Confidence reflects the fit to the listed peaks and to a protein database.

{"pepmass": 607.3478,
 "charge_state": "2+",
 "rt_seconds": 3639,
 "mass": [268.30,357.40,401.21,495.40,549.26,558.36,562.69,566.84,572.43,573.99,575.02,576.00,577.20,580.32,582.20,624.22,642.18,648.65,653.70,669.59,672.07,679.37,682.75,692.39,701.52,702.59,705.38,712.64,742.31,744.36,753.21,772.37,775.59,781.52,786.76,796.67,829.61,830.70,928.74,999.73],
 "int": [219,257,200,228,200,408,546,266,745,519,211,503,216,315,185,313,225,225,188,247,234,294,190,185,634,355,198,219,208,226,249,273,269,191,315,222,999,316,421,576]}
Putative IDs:
1. LTAVQEGNLIR | 99%
Error: -1.3 ppm | Explained intensity: 37% | Backbone bonds with an ion: 5 of 10 | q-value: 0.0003 | Measured neutral mass: 1212.681 Da
Fragment assignments:
ion	m/z
b3-H2O	268.30
a4	357.40
b5-H2O	495.40
y5	572.43
y6	701.52
y6 isotope	702.59
y7	829.61
y7 isotope	830.70
y8	928.74
y9	999.73

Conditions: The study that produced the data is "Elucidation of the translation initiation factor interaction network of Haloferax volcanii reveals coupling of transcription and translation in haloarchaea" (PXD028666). Organism: Haloferax volcanii. Proteins were cut into peptides with trypsin. MS instrument: LTQ Orbitrap Velos | fragmentation: CID. MS2 resolution: low (0.5 m/z tolerance).